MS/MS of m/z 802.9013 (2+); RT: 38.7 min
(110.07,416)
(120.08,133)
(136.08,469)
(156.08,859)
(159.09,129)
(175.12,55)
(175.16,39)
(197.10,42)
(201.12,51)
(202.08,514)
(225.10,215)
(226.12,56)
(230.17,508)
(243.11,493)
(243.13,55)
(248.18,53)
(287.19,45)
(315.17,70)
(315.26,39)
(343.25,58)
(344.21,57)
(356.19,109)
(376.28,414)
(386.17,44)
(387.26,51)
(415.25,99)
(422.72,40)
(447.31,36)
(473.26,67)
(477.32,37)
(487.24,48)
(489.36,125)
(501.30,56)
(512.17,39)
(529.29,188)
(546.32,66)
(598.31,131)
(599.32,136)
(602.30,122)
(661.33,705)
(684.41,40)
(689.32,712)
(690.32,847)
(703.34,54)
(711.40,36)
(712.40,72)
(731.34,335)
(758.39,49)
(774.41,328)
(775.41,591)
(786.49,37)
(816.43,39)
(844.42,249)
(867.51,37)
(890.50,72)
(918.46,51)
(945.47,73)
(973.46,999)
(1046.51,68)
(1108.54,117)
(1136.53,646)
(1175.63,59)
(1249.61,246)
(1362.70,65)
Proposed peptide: (tmt)-NEEELEYILSH
Confidence: confident
Next best: nothing close
Modifications: a TMT 6/10/11-plex tag on the N-terminus
Calculated mass: 1603.7933 Da
Precursor mass error: -3.2 ppm
Backbone bonds with an ion: 10 of 10
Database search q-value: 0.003
Observed mass: 1603.788 Da
Cleavage: one end was not made by the enzyme
Residues whose order the peaks leave open: none
Matched peaks:
  110.07 imm H
  136.08 imm Y
  156.08 y1
  201.12 int LS
  225.10 y2-H2O
  230.17 tag ion
  243.11 y2
  243.13 int EL
  344.21 b1
  356.19 y3
  473.26 b2
  602.30 b3
  703.34 a4
  731.34 b4
  816.43 a5
  844.42 b5
  945.47 a6
  973.46 b6
  1108.54 a7
  1136.53 b7
  1249.61 b8
  1362.70 b9

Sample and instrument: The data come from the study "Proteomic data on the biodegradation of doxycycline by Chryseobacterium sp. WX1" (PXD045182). Taxonomy: Chryseobacterium sp. P567. The sample: strain: WX1; material: cells; time: 24 h; medium: doxycycline degradation medium. Enzymatic digestion was performed using trypsin. The fragmentation method was HCD, and the measurements were made on Orbitrap Exploris 480.